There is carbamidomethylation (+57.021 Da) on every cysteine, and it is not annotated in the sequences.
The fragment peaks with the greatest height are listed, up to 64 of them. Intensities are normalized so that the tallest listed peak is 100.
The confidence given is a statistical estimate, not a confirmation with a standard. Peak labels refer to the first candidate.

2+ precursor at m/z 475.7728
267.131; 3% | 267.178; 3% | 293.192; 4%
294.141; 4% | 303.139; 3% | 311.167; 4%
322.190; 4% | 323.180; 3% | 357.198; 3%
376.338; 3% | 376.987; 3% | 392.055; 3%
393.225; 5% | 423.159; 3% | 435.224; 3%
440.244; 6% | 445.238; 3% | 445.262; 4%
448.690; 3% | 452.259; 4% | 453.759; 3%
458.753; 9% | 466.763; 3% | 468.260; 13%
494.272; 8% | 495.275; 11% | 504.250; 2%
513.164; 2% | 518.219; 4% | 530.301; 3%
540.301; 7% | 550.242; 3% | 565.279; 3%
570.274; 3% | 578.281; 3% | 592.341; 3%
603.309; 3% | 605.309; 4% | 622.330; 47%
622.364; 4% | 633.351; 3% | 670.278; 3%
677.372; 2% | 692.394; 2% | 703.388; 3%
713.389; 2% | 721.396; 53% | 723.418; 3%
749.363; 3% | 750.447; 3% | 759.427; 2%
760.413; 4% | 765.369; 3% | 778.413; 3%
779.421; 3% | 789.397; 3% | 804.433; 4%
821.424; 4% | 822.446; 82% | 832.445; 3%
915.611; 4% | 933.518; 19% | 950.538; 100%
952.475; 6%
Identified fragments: y(2) at 322.190, y(3) at 393.225, b(4)-NH3 at 440.244, precursor-H2O++ at 466.763, y(4) at 494.272, y(5)-NH3 at 605.309, y(5) at 622.330, y(6)-H2O at 703.388, y(6) at 721.396, y(7)-H2O at 804.433, y(7) at 822.446, precursor at 950.538
Proposed peptide: KTVQTAFR
Match confidence: confident
Next best: none
PTMs: none
Matched intensity: 60%
Bonds covered: 6 of 7
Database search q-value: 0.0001
Protein match: Outer membrane efflux protein (CCNA_00849, A0A0H3C7Y7)
Measured neutral mass: 949.531 Da
Residues whose order the peaks leave open: F7-R8

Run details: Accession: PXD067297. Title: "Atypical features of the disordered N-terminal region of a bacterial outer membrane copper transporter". The biological material was derived from Caulobacter vibrioides NA1000. Experimental condition: strain: NA1000; medium: PYE. For digestion, trypsin was used. Instrument | timsTOF Pro.